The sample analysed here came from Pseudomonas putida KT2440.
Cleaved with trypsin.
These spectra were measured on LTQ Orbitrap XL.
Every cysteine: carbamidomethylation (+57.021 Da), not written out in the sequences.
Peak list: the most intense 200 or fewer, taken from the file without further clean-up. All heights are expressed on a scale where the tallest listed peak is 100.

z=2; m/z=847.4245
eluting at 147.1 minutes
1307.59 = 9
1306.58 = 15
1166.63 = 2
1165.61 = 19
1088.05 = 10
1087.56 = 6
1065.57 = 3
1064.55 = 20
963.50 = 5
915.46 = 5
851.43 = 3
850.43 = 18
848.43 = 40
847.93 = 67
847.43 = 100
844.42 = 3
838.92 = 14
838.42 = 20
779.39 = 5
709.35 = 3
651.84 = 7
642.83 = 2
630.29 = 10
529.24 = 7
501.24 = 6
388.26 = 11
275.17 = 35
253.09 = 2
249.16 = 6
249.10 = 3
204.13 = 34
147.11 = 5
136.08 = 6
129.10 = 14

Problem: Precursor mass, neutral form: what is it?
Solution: Applying (m/z − 1.00728) × 2 yields 1692.834 Da.

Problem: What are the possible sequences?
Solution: YLDHTTIAFEDIAGK (confident, 99%)

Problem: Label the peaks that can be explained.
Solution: 847.43 = precursor^2 | 847.93 = precursor^2 M+1 | 848.43 = precursor^2 M+2 | 275.17 = y3 | 204.13 = y2 | 1064.55 = y10 | 838.42 = precursor-H2O^2 | 1165.61 = y11 | 850.43 = y8 | 1306.58 = b11 | 838.92 = precursor-H2O^2 M+1 | 129.10 = y1-H2O | 388.26 = y4 | 630.29 = b5 | 1307.59 = b11 M+1 | 651.84 = y12^2 | 529.24 = b4 | 136.08 = immonium Y | 249.16 = a2 | 147.11 = y1 | 915.46 = b8 | 779.39 = y7 | 963.50 = y9 | 709.35 = y13^2 | 844.42 = b7 | 851.43 = y8 M+1 | 253.09 = int. DH | 642.83 = y12-H2O^2